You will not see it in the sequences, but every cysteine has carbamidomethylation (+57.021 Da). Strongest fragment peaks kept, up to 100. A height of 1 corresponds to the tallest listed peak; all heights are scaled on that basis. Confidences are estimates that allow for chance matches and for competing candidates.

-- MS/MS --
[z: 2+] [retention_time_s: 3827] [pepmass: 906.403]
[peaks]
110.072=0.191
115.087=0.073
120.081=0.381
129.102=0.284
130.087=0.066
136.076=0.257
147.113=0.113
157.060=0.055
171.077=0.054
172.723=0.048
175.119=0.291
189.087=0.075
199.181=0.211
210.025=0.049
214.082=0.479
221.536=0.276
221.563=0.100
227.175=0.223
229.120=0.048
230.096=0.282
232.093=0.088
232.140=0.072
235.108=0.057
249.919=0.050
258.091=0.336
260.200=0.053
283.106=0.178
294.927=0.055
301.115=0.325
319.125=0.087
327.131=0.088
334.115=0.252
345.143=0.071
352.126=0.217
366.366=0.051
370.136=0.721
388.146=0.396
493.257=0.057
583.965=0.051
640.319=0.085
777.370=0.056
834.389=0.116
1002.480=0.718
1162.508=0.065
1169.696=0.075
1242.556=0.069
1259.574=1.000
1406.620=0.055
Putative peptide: (carb)-STSSFPCPAGHFNGFR [confident]
PTMs: carbamylation on the N-terminus | Calculated mass: 1810.7846 Da | Intensity explained: 58% | Protein match: Galectin-3-binding protein (LGALS3BP, Q08380) | Observed mass: 1810.791 Da | Order not fixed by the main ion series: S1-T2, P8-A9, N13-F15
Marked peaks: imm. H = 110.072, imm. F = 120.081, int TS-H2O = 171.077, y(1) = 175.119, int TS = 189.087, b(2)-H2O = 214.082, int PC-CO = 230.096, b(2) = 232.093, int SF = 235.108, int PC = 258.091, b(3)-H2O = 301.115, b(3) = 319.125, b(4)-H2O = 388.146, y(4) = 493.257, y(5) = 640.319, y(6) = 777.370, y(7) = 834.389, y(9) = 1002.480, y(10) = 1162.508, y(11)-NH3 = 1242.556, y(11) = 1259.574, y(12) = 1406.620

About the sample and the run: Organism: Homo sapiens. Sample conditions: material: colon tissue; method: LC-MS/MS, Q Exactive HF. Proteolysis was carried out with trypsin. For these spectra the fragmentation method was HCD.